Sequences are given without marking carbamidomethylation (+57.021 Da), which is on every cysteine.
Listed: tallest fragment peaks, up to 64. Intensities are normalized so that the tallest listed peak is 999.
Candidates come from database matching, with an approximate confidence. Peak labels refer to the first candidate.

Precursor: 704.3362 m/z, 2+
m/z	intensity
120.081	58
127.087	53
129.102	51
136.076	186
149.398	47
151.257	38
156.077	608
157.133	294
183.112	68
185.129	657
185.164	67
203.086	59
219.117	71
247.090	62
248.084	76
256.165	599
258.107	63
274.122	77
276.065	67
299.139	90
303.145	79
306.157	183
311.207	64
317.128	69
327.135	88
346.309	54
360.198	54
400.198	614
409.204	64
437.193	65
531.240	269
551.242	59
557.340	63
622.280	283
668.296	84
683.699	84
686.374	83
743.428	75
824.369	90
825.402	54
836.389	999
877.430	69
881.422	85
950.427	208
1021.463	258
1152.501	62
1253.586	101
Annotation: 156.077 [y(1)], 303.145 [y(2)], 400.198 [y(3)], 531.240 [y(4)], 668.296 [y(5)], 836.389 [y(7)], 950.427 [y(8)], 1021.463 [y(9)], 1152.501 [y(10)], 185.129 [b(2)], 256.165 [b(3)], 877.430 [b(9)], 157.133 [a(2)], 203.086 [internal AM], 274.122 [internal AAM], 306.157 [internal PAH], 317.128 [internal MAN], 120.081 [Imm-F]
Match: LAAMANPAHMPFH
Confidence: 0.99
PTMs: none; Formula: C63H94N18O15S2; Error: -0.6 ppm; Intensity explained: 69%; Bonds covered: 10 of 12; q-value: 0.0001; Protein: Nucleoporin SEH1 (LOC113505304, A0A7E5WSG7); Taxon: Trichoplusia ni; Observed mass: 1406.658 Da

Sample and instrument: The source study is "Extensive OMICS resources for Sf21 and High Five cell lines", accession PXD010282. Organisms in this study: Spodoptera frugiperda and Trichoplusia ni. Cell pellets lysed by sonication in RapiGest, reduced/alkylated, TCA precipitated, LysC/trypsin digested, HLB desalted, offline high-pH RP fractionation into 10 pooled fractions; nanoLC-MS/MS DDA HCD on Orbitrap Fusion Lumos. Conditions of this sample: strain: High Five; material: cells; extract: tryptic peptides, high pH reversed-phase prefractionated; method: MaxQuant Andromeda peak list, HCD FTMS. Digestion was done with trypsin. Multiply charged fragments may be listed at their singly charged m/z, since the data were charge-deconvoluted.